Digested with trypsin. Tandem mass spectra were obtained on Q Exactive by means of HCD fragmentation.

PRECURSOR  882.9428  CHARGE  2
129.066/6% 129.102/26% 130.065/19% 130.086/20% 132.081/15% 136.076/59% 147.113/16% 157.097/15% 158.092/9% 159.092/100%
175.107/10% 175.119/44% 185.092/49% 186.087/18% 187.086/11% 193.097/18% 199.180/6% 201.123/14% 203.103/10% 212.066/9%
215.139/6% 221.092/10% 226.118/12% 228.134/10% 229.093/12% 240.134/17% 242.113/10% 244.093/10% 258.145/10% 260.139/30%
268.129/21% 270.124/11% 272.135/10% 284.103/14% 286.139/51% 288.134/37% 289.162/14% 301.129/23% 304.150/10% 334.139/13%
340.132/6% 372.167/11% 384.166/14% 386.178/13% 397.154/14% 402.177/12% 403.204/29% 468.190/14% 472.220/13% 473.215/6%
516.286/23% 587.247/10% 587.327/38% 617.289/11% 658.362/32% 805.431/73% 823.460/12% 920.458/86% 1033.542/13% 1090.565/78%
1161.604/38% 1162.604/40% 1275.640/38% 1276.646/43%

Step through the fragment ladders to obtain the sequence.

The 2+ precursor at m/z 882.9428 corresponds to a neutral mass of 1763.871 Da.

y fragments, read from the C-terminus, starting with one water and one proton (19.018):
y1 175.119: +156.101 = R
y2 289.162: +114.043 = N
y3 403.204: +114.042 = N
y4 516.286: +113.082 = L/I
y5 587.327: +71.041 = A
y6 658.362: +71.035 = A
y7 805.431: +147.069 = F
y8 920.458: +115.027 = D
y9 1033.542: +113.084 = L/I
y10 1090.565: +57.023 = G
y11 1161.604: +71.039 = A
y12 1275.640: +114.036 = N
Delta mass, final y ion to intact peptide (MH+): 489.24 = an unread stretch

b series from the N-terminal end, starting value H+ (1.007):
b2 203.103: +202.096 = a gap that fits A + M, or T + T (order open)
b3 304.150: +101.047 = T

From b 304.150, y 1275.640 and the neutral mass: 186.10 = W

That gives [gap 202.096]TWNAGLDFAALNNR; these steps do not settle the rest. Leu and Ile weigh the same, so both are written L.

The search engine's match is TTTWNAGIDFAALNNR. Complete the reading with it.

202.096: TT, 202.095 by calculation
Calculated mass 1763.859 Da; observed 1763.871 Da.

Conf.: 0.99
Ion assignments:
159.09,Imm-W
920.46,y8
1090.57,y10
805.43,y7
286.14,b3-18
185.09,b2-18
175.12,y1
1276.65,y12 13C
1162.60,y11 13C
1275.64,y12
587.33,y5
1161.60,y11
288.13,int. TW
658.36,y6
260.14,int. TW-28
403.20,y3
301.13,int. WN
516.29,y4
186.09,int. NA
289.16,y2
384.17,int. TWN-18
472.22,b4-18
334.14,int. DFA
386.18,y3-17
1033.54,y9
229.09,int. NN
402.18,int. TWN
372.17,int. WNA
270.12,int. TW-18
203.10,b2
272.14,y2-17
587.25,b5-17
175.11,a2
304.15,b3
228.13,int. LN
158.09,y1-17
129.07,int. AG
473.22,int. TWNA